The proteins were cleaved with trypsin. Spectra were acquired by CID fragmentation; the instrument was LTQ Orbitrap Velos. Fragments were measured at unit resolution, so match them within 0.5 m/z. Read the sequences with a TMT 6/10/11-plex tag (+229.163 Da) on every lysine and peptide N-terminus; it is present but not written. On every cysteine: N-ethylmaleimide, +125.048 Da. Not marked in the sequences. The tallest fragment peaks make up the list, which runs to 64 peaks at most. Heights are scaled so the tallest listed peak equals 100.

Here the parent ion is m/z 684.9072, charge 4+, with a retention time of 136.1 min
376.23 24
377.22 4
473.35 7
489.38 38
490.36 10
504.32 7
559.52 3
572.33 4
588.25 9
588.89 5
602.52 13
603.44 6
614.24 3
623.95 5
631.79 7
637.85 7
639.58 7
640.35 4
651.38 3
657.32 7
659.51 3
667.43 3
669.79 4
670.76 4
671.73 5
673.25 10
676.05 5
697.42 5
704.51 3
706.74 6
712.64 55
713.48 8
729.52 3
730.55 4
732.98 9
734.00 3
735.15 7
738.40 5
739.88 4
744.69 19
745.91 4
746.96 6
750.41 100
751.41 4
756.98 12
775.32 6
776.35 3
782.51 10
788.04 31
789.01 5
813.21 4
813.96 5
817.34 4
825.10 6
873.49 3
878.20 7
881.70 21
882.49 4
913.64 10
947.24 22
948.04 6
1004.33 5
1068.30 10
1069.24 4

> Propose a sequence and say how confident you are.
FKQVGVSLTDDLMNQLLK [99%]

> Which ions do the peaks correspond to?
712.64 y4-H2O; 489.38 y2; 376.23 y1; 947.24 b13 2+; 881.70 b12 2+; 602.52 y3; 1068.30 b15 2+; 490.36 y2 iso1; 603.44 y3 iso1; 730.55 y4

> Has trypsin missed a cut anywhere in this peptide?
Yes; the enzyme missed 1, after K2.

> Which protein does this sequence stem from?
FAST kinase domain-containing protein 5, mitochondrial (Fastkd5, Q7TMV3), residues 617 to 634.